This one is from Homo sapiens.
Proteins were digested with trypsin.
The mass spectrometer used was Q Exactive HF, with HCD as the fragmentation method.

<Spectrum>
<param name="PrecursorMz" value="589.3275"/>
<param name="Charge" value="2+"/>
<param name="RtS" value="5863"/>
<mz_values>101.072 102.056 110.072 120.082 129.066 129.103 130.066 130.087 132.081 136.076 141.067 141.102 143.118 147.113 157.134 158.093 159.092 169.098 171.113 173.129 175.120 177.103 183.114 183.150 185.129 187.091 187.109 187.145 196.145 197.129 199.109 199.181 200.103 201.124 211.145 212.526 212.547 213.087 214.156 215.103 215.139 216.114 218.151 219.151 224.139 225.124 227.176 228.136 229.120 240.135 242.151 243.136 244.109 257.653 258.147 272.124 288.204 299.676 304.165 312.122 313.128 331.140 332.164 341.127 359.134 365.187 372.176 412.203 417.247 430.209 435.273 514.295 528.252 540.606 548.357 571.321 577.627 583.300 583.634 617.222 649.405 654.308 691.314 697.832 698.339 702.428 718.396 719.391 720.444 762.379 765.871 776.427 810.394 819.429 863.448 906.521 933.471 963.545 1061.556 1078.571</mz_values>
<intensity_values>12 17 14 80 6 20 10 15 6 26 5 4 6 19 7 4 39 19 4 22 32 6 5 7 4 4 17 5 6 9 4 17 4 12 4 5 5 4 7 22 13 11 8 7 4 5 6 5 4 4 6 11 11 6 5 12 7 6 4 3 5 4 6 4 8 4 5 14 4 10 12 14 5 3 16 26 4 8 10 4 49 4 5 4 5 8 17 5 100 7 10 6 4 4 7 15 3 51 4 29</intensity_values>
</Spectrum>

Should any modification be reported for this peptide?
No reportable modification.

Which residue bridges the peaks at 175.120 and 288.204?
A difference of 113.084 is observed; it matches leucine or isoleucine (L/I), residue mass 113.084.

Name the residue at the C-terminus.
The residue is arginine (R).

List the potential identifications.
VDRESRFLR
Confidence: very likely

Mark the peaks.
[(102.056, "E immonium"), (120.082, "F immonium"), (158.093, "y_1-NH3"), (175.120, "y_1"), (187.109, "a_2"), (215.103, "b_2"), (288.204, "y_2"), (435.273, "y_3"), (963.545, "y_7"), (1061.556, "y_8-NH3"), (1078.571, "y_8")]

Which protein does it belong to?
Isoform 2 of WD repeat and SOCS box-containing protein 2 (WSB2, Q9NYS7-2), residues 3 to 11.

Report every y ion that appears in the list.
y1, y2, y3, y7 and y8.